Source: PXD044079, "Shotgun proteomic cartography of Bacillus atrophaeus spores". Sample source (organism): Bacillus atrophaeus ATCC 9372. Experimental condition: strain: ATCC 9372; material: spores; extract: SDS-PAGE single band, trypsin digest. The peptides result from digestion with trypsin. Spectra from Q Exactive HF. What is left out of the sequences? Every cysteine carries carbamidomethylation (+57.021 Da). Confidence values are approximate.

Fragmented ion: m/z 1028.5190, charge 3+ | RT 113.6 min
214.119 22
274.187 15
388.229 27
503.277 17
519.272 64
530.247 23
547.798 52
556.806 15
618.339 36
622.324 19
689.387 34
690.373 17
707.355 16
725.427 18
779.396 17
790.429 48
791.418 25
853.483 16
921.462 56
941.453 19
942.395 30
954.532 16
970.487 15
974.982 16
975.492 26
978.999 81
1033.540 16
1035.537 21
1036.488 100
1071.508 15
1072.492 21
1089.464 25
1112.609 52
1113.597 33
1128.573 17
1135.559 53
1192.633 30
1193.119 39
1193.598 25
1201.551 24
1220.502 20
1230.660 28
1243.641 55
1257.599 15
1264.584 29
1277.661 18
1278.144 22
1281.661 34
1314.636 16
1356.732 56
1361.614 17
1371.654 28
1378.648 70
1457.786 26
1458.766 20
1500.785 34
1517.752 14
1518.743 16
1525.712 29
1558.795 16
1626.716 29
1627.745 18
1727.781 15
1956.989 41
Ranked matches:
1) RLVEVQQTSAMLTTFNEVDMTAVMNVR - 0.99
Theoretical neutral mass: 3082.5250 Da | Intensity explained: 52% | Backbone bonds with an ion: 19 of 26 | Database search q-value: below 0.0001 | Protein match: Dihydrolipoyllysine-residue succinyltransferase component of 2-oxoglutarate dehydrogenase complex (BATR1942_08350, A0ABM5LXY8) | Location: 202-228
Explained peaks:
214.119: int(NV)
274.187: y2
388.229: y3
519.272: y4
547.798: b10-H2O++
556.806: b10++
618.339: y5
622.324: b11++
689.387: y6
725.427: b6
790.429: y7
853.483: b7
921.462: y8
954.532: b8
974.982: b17++
975.492: b17++ M+1
1036.488: y9
1112.609: b10
1135.559: y10
1243.641: b11
1264.584: y11
1356.732: b12
1361.614: y12-NH3
1378.648: y12
1457.786: b13
1525.712: y13
1727.781: y15